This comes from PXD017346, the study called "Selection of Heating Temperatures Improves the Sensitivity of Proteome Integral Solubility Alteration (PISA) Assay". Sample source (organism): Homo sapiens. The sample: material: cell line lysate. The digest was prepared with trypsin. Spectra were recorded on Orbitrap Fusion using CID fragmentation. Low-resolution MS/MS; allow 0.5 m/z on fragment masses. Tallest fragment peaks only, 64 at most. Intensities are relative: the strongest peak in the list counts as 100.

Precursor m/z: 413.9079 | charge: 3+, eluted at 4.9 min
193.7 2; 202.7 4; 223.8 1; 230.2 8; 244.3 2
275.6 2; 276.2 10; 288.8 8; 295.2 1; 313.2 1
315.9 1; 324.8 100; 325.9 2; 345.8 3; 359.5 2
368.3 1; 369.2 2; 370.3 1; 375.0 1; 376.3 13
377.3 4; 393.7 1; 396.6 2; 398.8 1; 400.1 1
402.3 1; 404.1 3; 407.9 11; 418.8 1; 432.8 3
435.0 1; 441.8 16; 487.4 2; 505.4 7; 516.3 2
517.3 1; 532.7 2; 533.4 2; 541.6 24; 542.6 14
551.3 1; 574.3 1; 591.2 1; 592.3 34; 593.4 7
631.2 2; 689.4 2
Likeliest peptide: [TMT6plex]-GAFSGSGAK[TMT6plex]
Estimated probability: 98%
Chemical formula: C49[13C]8H92N12[15N]2O16; Precursor error: -0.5 ppm; Share of listed intensity explained: 61%; Cleavages seen: 4 of 8; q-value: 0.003; Protein match: Cytosolic non-specific dipeptidase (CNDP2, Q96KP4); Residues: 321-329; Neutral mass: 1238.702 Da; Specificity: one end was not made by the enzyme; Stretches of unproven order: G1-A2, G5-A8
Annotated peaks: y5++ 324.8 | y1 376.3 | y1 iso1 377.3 | precursor-H2O+++ 407.9 | y7++ 441.8 | b3 505.4 | b4 592.3 | b4 iso1 593.4